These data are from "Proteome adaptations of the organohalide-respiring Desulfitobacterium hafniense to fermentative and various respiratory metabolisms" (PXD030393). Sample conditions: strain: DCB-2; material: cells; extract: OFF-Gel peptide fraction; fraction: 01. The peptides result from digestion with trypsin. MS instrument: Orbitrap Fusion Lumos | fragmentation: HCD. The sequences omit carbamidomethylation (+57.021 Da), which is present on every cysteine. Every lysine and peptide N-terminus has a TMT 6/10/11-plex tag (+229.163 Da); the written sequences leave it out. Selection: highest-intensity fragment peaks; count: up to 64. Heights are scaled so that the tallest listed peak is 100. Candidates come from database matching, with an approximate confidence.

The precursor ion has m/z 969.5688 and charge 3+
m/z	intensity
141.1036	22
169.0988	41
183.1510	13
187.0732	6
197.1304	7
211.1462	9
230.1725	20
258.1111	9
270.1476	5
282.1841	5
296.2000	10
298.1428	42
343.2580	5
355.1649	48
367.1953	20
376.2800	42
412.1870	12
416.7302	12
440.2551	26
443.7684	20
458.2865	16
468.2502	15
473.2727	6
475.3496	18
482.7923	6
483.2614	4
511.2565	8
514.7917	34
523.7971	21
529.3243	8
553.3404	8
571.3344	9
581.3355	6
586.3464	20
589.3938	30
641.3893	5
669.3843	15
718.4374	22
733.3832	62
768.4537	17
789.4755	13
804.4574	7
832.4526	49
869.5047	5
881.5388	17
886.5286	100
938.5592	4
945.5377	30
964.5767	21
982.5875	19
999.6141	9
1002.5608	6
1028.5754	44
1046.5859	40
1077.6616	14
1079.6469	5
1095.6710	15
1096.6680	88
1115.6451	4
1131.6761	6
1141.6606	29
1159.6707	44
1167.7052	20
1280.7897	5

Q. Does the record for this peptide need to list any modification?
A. Yes. Modification entry: oxidation on M5.

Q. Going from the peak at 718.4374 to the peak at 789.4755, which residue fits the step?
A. The step is 71.0381; alanine (A) has residue mass 71.0371 and matches it.

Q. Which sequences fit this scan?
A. LDAGM[Oxidation]VLTLPAEGLLAPLPAENVK, probability 0.99

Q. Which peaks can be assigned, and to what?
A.
mz,ion
141.1036,int(PA-CO)
169.0988,int(PA)
183.1510,int(LP-CO)
187.0732,int(DA)
211.1462,int(LP)
230.1725,tag ion
258.1111,int(AEG)
282.1841,int(LPA)
298.1428,int(PAE)
343.2580,b1
355.1649,int(PAEG)
376.2800,y1
412.1870,int(PAEN)
443.7684,y6++
458.2865,b2
468.2502,int(PAEGL)
475.3496,y2
511.2565,int(PAENV)
529.3243,b3
581.3355,int(PAEGLL)
586.3464,b4
589.3938,y3
669.3843,b5-CH4SO
718.4374,y4
733.3832,b5
768.4537,b6-CH4SO
789.4755,y5
804.4574,a6
832.4526,b6
869.5047,y6-NH3
881.5388,b7-CH4SO
886.5286,y6
945.5377,b7
982.5875,y7-NH3
999.6141,y7
1028.5754,b8-H2O
1046.5859,b8
1079.6469,y8-NH3
1095.6710,b9-CH4SO
1096.6680,y8
1131.6761,a9
1141.6606,b9-H2O
1159.6707,b9
1167.7052,y9
1280.7897,y10

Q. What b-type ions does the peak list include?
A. b1, b2, b3, b4, b5, b6, b7, b8 and b9.